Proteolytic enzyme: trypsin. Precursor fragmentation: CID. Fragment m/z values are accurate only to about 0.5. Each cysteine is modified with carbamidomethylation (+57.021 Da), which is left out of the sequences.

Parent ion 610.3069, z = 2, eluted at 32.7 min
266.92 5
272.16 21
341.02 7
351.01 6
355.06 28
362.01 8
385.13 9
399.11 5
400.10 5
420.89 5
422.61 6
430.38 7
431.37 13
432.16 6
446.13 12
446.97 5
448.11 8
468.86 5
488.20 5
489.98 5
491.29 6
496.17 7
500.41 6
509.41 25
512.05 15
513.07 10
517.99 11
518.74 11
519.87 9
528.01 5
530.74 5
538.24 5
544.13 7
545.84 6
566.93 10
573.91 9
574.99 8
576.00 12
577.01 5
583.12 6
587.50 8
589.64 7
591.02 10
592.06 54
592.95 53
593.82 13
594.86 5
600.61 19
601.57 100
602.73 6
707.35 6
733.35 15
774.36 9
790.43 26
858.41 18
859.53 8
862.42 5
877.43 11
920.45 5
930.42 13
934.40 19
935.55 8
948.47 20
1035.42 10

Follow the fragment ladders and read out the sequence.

With a charge of 2+, the precursor at m/z 610.3069 amounts to 1218.599 Da as a neutral molecule.

y ladder, starting at 19.018 for water plus a proton, read from the C-terminus:
y2 272.16: +253.14 = a gap consistent with P + R
y3 385.13: +112.97 = L/I
y ion 733.35: +348.22 = a gap that this step does not resolve
y ion 790.43: +57.08 = G
y ion 877.43: +87.00 = S
y ion 934.40: +56.97 = G
y ion 1035.42: +101.02 = T
Remaining mass between the last y ion and MH+: 184.19 = a gap consistent with A + L/I, or P + S

Here is the b series, read from the N-terminus and starting from a proton (1.007):
b ion 544.13: +543.12 = a gap that this step does not resolve
b ion 707.35: +163.22 = Y
b ion 948.47: +241.12 = a gap consistent with K/Q + L/I
Final b -> MH+ less water: 253.13 = a gap consistent with P + R

Given the precursor mass, the b ion at 544.13 and the y ion at 733.35 break bonds that are 56.87 apart: G
Given the precursor mass, the b ion at 707.35 and the y ion at 385.13 break bonds that are 128.13 apart: K/Q

Result: <184.19>TGSGGY(K/Q)L<253.14>, incomplete where a mass is shown. Mass does not tell L from I, so L stands for either.

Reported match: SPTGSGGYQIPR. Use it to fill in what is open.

Gap 184.19 -> SP (184.085)
Gap 253.14 -> PR (253.154)
The whole peptide comes to 1218.599 Da, against 1218.599 measured.

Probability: 99%
Peaks accounted for: 272.16 (y2), 385.13 (y3), 496.17 (y4-NH3), 509.41 (y10-H2O 2+), 518.74 (y10 2+), 544.13 (b7), 566.93 (y11 2+), 601.57 (p-H2O 2+), 707.35 (b8), 733.35 (y6), 790.43 (y7), 877.43 (y8), 920.45 (a10), 930.42 (b10-H2O), 934.40 (y9), 935.55 (y9 13C), 948.47 (b10), 1035.42 (y10)